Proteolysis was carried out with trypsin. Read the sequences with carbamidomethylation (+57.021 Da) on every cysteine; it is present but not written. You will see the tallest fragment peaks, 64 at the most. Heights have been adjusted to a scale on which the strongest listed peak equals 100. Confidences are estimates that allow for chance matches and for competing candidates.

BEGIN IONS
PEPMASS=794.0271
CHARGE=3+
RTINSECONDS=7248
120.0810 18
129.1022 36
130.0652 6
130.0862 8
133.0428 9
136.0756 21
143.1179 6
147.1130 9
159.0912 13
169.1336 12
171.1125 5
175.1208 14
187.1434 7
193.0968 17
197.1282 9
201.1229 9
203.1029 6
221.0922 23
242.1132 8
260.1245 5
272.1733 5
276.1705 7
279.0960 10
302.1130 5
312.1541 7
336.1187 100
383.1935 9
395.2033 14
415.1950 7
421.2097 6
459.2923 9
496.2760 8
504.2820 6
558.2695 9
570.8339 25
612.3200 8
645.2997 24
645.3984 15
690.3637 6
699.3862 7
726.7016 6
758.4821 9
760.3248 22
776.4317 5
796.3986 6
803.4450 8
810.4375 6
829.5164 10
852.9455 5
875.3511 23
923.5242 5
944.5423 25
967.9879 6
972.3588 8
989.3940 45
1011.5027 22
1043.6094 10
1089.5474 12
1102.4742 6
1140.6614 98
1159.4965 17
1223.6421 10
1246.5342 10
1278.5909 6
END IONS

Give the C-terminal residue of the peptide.
That is arginine (R).

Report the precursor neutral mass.
2379.059 Da = 3 × (m/z − 1.00728).

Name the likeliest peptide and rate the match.
FKLDWLGNCSGLNDDSYGYR [near certain, 99%]

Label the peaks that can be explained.
y(1)+ = 175.1208; y(3)+ = 395.2033; y(4)+ = 558.2695; y(5)+ = 645.2997; y(6)+ = 760.3248; y(7)+ = 875.3511; y(8)+ = 989.3940; y(9)+ = 1102.4742; y(10)+ = 1159.4965; y(11)+ = 1246.5342; b(2)+ = 276.1705; b(4)+ = 504.2820; b(5)+ = 690.3637; b(6)+ = 803.4450; b(11)+ = 1278.5909; int(LDW) = 415.1950; Imm-F = 120.0810; Imm-C(cam) = 133.0428; Imm-Y = 136.0756; Imm-W = 159.0912
Likely interfering peptide: GYDLPVDAISVQLAK, charge 2, m/z 794.93; its peaks: y(1)+ = 147.1130; b(2)+ = 221.0922; b(3)+ = 336.1187; y(4)+ = 459.2923; y(7)+ = 758.4821; y(8)+ = 829.5164; y(9)+ = 944.5423; y(10)+ = 1043.6094; y(11)+ = 1140.6614